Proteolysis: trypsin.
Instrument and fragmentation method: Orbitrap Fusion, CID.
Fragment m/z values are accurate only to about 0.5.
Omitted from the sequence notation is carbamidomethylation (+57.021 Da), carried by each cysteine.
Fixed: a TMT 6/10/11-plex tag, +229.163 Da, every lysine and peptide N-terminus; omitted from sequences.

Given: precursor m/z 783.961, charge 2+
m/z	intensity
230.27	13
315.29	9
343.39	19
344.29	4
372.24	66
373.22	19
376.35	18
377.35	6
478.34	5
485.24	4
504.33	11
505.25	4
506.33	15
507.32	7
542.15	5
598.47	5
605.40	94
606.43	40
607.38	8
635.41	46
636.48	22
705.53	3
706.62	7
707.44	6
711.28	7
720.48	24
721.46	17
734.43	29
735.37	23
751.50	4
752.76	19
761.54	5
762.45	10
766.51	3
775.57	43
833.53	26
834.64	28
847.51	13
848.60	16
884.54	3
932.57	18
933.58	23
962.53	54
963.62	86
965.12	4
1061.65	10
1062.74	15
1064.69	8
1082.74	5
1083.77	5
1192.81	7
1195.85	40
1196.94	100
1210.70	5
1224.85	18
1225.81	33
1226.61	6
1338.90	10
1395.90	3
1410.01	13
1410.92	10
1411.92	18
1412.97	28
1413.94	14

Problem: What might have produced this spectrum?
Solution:
- LYEVIDTQK (almost certain)

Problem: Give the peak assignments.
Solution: 605.40 [y3], 962.53 [b6], 635.41 [b3], 606.43 [y3 M+1], 734.43 [b4], 833.53 [y5], 720.48 [y4], 636.48 [b3 M+1], 343.39 [b1], 932.57 [y6], 1224.85 [y8], 376.35 [y1], 506.33 [b2], 847.51 [b5], 504.33 [y2], 1061.65 [y7], 315.29 [a1], 377.35 [y1 M+1], 478.34 [a2], 505.25 [y2 M+1]

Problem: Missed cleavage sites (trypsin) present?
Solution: No missed cleavages.

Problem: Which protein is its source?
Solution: non-specific serine/threonine protein kinase (PAPYR_10385, A0ABQ8UBR8), residues 101 to 109.

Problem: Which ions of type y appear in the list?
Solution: y1, y2, y3, y4, y5, y6, y7 and y8.